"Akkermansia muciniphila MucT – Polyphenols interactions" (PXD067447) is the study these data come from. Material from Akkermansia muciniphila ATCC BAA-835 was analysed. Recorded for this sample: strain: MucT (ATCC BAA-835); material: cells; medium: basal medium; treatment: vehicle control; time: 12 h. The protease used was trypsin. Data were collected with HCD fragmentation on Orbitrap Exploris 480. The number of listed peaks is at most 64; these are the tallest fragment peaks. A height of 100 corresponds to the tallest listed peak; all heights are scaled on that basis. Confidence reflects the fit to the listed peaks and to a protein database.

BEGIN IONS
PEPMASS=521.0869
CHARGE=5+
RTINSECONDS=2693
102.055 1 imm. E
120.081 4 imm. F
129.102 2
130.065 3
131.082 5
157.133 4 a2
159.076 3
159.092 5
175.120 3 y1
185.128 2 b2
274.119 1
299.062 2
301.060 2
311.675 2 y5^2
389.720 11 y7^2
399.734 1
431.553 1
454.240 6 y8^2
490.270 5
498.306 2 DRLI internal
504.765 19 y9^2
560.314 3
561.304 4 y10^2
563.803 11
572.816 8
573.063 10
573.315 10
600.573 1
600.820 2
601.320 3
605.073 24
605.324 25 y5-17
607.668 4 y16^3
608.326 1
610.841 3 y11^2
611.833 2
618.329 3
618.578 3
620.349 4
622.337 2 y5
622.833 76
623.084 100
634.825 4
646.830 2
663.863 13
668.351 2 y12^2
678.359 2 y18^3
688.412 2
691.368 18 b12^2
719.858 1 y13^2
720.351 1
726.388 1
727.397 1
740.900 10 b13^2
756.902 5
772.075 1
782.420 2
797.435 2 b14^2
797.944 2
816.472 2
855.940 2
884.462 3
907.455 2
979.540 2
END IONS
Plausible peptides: {"IAEVRPDRLICDVLTEGVFGSRR": "near certain, 99%"}
Modified residues: none; Molecular formula: C112H189N35O34S; Calculated monoisotopic mass: 2600.3857 Da; Cleavages seen: 12 of 22; Source protein: Pyruvate kinase (Amuc_0431, B2UNF7); Protein positions: 138-160; Protein's organism: Akkermansia muciniphila; Precursor neutral mass: 2600.398 Da; Order taken from the database: I1-A2, E3-R5, P6-D7, R8-I10, G17-V18, F19-R22